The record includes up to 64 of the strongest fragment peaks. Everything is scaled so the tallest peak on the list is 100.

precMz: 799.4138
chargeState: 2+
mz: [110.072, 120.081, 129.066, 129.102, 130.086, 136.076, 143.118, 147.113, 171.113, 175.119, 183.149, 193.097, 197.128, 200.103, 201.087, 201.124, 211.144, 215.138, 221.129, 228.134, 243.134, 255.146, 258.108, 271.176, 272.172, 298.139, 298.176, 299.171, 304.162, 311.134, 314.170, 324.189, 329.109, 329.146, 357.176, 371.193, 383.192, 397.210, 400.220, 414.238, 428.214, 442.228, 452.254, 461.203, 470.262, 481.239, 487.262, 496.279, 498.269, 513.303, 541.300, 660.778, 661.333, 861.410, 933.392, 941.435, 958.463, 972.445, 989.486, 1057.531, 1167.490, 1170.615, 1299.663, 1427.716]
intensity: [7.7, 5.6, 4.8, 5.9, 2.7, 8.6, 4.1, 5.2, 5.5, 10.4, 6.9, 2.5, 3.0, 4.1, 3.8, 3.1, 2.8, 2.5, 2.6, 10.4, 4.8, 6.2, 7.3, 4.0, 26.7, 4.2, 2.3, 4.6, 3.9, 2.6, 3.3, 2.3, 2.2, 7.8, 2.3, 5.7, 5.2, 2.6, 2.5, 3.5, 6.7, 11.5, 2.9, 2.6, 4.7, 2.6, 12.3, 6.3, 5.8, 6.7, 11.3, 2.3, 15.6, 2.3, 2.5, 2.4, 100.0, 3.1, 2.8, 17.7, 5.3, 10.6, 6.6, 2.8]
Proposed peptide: VAGAELVPAEYPEPR 99%
Formula: C72H112N18O23
Intensity explained: 73%
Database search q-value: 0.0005
Measured neutral mass: 1596.813 Da
Peak identities: 129.066 = int(AG); 136.076 = imm Y; 143.118 = a2; 171.113 = b2; 175.119 = y1; 197.128 = int(VP); 200.103 = int(AGA); 201.087 = int(AE); 215.138 = int(EL-CO); 228.134 = b3; 243.134 = int(EL); 255.146 = y2-NH3; 258.108 = int(GAE); 271.176 = a4; 272.172 = y2; 298.139 = int(PAE); 299.171 = b4; 314.170 = int(AEL); 329.146 = int(AGAE); 371.193 = int(GAEL); 397.210 = int(VPAE); 400.220 = a5; 428.214 = b5; 461.203 = int(PAEY); 481.239 = y4-NH3; 498.269 = y4; 513.303 = a6; 541.300 = b6; 661.333 = y5; 861.410 = y7; 941.435 = y8-NH3; 958.463 = y8; 1057.531 = y9; 1170.615 = y10; 1299.663 = y11; 1427.716 = y13

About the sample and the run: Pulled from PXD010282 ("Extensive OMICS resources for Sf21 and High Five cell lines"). Species listed for the study: Spodoptera frugiperda and Trichoplusia ni. The sample: strain: Sf21; material: cells; extract: tryptic peptides, high pH reversed-phase prefractionated; method: MaxQuant Andromeda peak list, HCD FTMS. Peptides were produced with trypsin as the protease. Fragment peaks have been charge-reduced to 1+ wherever their charge could be determined.